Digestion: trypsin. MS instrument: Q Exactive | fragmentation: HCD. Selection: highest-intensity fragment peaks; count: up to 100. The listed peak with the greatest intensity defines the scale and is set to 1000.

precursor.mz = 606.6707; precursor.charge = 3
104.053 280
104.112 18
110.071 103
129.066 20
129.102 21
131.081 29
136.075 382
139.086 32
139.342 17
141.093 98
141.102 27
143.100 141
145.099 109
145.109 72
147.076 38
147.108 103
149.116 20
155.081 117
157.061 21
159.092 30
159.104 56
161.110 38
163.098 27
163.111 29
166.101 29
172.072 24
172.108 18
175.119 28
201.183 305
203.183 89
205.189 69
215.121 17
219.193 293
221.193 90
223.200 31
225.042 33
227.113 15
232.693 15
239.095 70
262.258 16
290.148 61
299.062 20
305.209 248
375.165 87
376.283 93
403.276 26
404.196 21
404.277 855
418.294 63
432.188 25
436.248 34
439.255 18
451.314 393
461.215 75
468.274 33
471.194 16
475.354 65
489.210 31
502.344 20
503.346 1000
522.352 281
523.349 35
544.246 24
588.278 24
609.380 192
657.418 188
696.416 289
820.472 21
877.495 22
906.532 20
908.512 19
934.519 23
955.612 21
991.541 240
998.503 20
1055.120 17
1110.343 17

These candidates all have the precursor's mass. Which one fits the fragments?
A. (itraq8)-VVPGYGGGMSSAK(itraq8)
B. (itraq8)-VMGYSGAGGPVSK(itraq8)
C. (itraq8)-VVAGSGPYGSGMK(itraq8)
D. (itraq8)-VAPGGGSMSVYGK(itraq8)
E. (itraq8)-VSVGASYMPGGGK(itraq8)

A
Count the b and y ions that match: 11 for A, 2 for B, 3 for C, 2 for D and 2 for E.

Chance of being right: 99%
Labelled peaks: 104.053 (immonium M); 136.075 (immonium Y); 155.081 (internal PG); 305.209 (whole tag); 375.165 (internal PGYG); 376.283 (a1); 404.277 (b1); 451.314 (y1); 475.354 (a2); 503.346 (b2); 522.352 (y2); 609.380 (y3); 657.418 (b4); 696.416 (y4); 820.472 (b5); 877.495 (b6); 906.532 (a7); 934.519 (b7); 991.541 (b8); 998.503 (y8)